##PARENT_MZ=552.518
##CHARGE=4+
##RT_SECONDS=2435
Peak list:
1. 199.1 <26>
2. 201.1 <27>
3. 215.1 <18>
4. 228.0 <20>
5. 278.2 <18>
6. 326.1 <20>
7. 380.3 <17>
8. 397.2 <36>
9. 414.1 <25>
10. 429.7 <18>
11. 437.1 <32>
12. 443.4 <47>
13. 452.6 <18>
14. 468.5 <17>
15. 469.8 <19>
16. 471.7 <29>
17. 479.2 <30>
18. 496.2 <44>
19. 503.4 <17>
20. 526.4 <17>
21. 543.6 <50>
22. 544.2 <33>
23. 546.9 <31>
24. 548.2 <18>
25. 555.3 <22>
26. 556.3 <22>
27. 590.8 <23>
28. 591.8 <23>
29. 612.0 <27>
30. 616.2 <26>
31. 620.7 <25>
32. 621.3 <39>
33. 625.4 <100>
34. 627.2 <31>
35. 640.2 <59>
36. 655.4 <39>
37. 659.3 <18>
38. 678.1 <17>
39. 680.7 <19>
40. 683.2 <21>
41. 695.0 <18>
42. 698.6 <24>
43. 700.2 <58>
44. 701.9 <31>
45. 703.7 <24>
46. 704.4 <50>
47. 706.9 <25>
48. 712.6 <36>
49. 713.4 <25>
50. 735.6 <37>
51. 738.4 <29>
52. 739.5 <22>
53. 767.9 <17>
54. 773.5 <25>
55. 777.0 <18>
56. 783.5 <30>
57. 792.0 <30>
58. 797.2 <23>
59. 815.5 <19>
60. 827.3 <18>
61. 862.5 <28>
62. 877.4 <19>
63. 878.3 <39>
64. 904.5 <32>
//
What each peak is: 556.3 (y5), 655.4 (y6 +V), 783.5 (y7 +Q), 700.2 (y12++), 735.6 (y13++ +A), 792.0 (y14++ +L), 326.1 (b3 +STH), 397.2 (b4 +A), 199.1 (b4++), 496.2 (b5 +V), 625.4 (b6 +E), 738.4 (b7 +L), 777.0 (b14++), 640.2 (b17+++ +VEH), 548.2 (precursor-H2O++++)
Candidates:
#1 STHAVELAC(+57.02)RDPSQVEHLAS	very strong
Calculated monoisotopic mass: 2206.0437 Da | Explained intensity: 31% | Protein: Ataxin-10 (Atxn10, P28658) | Residues: 57-76 | Neutral mass: 2206.043 Da | Residues whose order the peaks leave open: S1-H3, C9-S13, E16-H17, L18-S20

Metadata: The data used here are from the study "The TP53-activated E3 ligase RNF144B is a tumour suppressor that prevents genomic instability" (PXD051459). Sample origin: Mus musculus. Experimental condition: material: oncogene-expressing (E1A, HRas G12V) mouse embryonic fibroblasts; genotype: Rnf144b knockdown (shRNA); medium: DMEM with 10% FBS. Protease used: trypsin. Peptides were fragmented with HCD and the spectra were recorded on Orbitrap Eclipse. Fragment tolerance: 0.5 m/z.